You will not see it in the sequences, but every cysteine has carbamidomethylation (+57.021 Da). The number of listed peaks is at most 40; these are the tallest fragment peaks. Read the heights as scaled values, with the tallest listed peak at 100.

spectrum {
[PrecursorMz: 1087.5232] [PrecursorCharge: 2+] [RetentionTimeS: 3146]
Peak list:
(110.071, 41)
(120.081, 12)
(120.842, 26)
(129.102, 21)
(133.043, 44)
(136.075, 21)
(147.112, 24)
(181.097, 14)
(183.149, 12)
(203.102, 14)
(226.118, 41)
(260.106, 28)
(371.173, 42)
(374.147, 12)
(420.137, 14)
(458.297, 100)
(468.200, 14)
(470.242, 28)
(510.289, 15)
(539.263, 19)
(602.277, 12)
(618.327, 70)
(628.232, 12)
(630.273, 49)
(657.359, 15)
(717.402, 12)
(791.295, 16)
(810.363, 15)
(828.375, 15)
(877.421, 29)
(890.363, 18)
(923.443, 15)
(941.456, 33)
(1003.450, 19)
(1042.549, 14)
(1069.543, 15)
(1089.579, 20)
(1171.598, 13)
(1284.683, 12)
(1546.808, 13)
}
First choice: AVCHCYVLEGASVAFTYVK
Est. probability: 99%
Formula: C98H148N24O28S2
Mass error: -0.8 ppm
Order not fixed by the main ion series: A1-H4, G10-A14, T16-V18
Fragment assignments:
147.112 → y_1+
510.289 → y_4+
657.359 → y_5+
1042.549 → y_10+
1171.598 → y_11+
1284.683 → y_12+
1546.808 → y_14+
468.200 → b_4+
628.232 → b_5+
791.295 → b_6+
890.363 → b_7+
1003.450 → b_8+
129.102 → y_1-H2O+
110.071 → H immonium
120.081 → F immonium
133.043 → C(cam) immonium
136.075 → Y immonium

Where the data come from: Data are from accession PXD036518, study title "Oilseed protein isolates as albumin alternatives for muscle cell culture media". Sample details: organism: Brassica napus; material: rapeseed protein isolate; extract: alkaline extraction, acid precipitation, soluble at pH 7.2, ultrafiltration 3 kDa. The digestion used trypsin. Instrument and fragmentation method: Orbitrap Exploris 480, HCD.